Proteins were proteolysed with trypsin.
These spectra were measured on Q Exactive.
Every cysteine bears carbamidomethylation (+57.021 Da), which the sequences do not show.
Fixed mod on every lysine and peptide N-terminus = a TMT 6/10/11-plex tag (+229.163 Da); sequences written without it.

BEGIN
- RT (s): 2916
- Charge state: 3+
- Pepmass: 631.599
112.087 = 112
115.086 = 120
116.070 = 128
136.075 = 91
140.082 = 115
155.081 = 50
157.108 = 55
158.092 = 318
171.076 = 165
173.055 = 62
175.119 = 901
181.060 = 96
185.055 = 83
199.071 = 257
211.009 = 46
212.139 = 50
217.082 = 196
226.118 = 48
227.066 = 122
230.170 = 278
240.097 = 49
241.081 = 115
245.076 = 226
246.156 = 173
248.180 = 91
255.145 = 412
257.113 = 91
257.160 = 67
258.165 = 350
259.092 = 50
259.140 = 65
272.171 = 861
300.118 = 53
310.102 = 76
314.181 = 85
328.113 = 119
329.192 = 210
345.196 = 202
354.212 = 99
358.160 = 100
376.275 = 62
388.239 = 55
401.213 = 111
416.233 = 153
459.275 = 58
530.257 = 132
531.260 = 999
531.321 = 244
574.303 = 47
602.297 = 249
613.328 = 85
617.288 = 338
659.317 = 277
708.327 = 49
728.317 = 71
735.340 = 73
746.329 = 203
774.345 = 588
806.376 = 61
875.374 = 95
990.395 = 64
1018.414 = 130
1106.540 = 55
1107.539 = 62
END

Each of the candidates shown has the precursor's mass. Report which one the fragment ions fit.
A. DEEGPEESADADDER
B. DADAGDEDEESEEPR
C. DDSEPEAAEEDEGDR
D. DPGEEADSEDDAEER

Candidate B.

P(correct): 0.99
Fragment matches:
b3: 531.260
y1: 175.119
y2: 272.171
b6: 774.345
y2-NH3: 255.145
y5: 617.288
y1-NH3: 158.092
cleaved tag: 230.170
b5: 659.317
internal ES-H2O: 199.071
b4: 602.297
internal DE: 245.076
y6: 746.329
b1: 345.196
internal ES: 217.082
b2: 416.233
y4: 530.257
b8: 1018.414
internal DE-H2O: 227.066
internal EE-H2O: 241.081
immonium R-NH3: 112.087
y3: 401.213
y7: 875.374
y6-H2O: 728.317
y8: 990.395
internal GD: 173.055
a2: 388.239
y1-H2O: 157.108
internal EE: 259.092
a4: 574.303